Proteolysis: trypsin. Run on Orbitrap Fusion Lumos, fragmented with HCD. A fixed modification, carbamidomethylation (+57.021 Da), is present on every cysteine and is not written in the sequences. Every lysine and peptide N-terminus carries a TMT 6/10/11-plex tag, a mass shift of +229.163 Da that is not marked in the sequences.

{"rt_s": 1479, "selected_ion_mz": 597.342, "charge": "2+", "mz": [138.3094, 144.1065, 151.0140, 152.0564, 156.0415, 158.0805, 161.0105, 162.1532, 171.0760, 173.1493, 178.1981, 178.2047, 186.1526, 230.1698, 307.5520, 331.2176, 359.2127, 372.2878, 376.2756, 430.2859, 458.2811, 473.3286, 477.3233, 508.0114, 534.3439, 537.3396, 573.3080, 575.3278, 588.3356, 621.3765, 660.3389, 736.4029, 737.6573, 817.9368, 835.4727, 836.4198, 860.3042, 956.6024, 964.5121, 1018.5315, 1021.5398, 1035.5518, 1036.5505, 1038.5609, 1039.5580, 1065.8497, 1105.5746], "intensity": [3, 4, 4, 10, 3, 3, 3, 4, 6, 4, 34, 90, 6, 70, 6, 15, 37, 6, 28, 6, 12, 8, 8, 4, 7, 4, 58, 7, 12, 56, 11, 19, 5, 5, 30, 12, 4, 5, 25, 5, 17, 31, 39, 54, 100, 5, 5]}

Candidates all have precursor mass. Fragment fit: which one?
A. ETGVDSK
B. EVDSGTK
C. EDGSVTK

B

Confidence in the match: firm
Annotated peaks: 230.1698 [cleaved tag] | 331.2176 [a1] | 359.2127 [b1] | 376.2756 [y1] | 430.2859 [a2] | 458.2811 [b2] | 477.3233 [y2] | 534.3439 [y3] | 573.3080 [b3] | 588.3356 [precursor-H2O²⁺] | 621.3765 [y4] | 660.3389 [b4] | 736.4029 [y5] | 835.4727 [y6]